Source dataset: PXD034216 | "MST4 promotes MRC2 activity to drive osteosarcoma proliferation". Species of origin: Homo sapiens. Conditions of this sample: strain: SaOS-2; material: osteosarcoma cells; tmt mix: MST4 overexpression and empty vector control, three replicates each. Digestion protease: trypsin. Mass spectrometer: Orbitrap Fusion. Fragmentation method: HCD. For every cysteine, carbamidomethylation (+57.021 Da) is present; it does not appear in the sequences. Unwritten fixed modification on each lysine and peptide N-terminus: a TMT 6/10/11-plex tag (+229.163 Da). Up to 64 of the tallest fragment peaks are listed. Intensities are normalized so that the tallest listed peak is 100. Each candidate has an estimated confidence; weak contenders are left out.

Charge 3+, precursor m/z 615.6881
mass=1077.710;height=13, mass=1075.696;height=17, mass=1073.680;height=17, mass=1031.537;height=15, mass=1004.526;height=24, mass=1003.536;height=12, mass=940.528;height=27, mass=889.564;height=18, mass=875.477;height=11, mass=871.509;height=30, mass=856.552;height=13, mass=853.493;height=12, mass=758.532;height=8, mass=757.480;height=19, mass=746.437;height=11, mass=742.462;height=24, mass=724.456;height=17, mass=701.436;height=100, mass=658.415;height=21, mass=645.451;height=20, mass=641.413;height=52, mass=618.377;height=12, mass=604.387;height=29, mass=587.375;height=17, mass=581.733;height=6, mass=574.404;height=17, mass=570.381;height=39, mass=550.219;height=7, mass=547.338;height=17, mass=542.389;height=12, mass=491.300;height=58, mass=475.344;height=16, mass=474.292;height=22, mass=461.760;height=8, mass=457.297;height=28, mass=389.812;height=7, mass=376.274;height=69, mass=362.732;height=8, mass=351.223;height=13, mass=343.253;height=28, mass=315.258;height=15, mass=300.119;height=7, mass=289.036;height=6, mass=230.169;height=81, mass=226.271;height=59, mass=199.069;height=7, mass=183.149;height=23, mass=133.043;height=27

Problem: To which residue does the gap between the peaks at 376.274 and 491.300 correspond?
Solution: The gap is 115.026, which matches aspartate (D), residue mass 115.027.

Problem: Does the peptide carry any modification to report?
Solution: None.

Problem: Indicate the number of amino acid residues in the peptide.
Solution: It contains 12 residues.

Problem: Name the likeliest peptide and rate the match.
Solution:
1. LNLATECLPLDK (0.99)

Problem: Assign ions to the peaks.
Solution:
* 133.043 = imm C(cam)
* 230.169 = tag ion
* 315.258 = a1
* 343.253 = b1
* 351.223 = y4++
* 376.274 = y1
* 457.297 = b2
* 491.300 = y2
* 542.389 = a3
* 570.381 = b3
* 604.387 = y3
* 641.413 = b4
* 701.436 = y4
* 724.456 = b5-H2O
* 742.462 = b5
* 853.493 = b6-H2O
* 871.509 = b6
* 1003.536 = a7
* 1031.537 = b7

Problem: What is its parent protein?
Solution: tRNA methyltransferase 10 homolog C (TRMT10C, Q7L0Y3), residues 329 to 340.

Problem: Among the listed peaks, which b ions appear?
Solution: b1, b2, b3, b4, b5, b6 and b7.

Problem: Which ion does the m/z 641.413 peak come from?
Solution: m/z 641.413 is assigned as b4, that is, the first 4 residues (LNLA), charge 1+.